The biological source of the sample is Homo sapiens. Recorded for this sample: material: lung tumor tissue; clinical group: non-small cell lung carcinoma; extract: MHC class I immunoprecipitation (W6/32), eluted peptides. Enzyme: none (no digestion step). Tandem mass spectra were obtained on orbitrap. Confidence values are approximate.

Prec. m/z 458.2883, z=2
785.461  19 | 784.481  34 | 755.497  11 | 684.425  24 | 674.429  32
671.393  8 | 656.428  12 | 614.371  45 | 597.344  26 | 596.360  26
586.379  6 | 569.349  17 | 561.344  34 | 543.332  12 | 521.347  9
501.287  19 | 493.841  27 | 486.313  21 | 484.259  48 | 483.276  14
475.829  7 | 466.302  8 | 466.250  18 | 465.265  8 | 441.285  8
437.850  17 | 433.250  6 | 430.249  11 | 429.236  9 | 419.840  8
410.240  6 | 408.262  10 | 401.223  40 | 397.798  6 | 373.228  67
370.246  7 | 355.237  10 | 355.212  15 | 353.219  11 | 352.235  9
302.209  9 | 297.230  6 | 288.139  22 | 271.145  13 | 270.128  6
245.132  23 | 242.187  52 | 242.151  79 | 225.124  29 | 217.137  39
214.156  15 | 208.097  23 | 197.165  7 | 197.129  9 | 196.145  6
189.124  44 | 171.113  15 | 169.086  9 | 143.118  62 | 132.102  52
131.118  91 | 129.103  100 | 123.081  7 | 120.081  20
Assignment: LQLKMIGI (confidence 99%)
Modifications: none
Chemical formula: C42H78N10O10S
Intensity explained: 42%
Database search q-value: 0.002
Species: Homo sapiens
Measured neutral mass: 914.562 Da
Stretches of unproven order: L1-Q2
Fragment ions: 132.102 y1, 189.124 y2, 302.209 y3, 433.250 y4, 561.344 y5, 674.429 y6, 242.151 b2, 355.237 b3, 614.371 b5, 784.481 b7, 171.113 y2-H2O, 785.461 y7-NH3, 225.124 b2-NH3, 466.302 b4-NH3, 596.360 b5-H2O, 597.344 b5-NH3, 214.156 a2, 586.379 a5, 370.246 int(QLK), 373.228 int(LKM), 430.249 int(KMIG), 486.313 int(LKMI), 501.287 int(QLKM)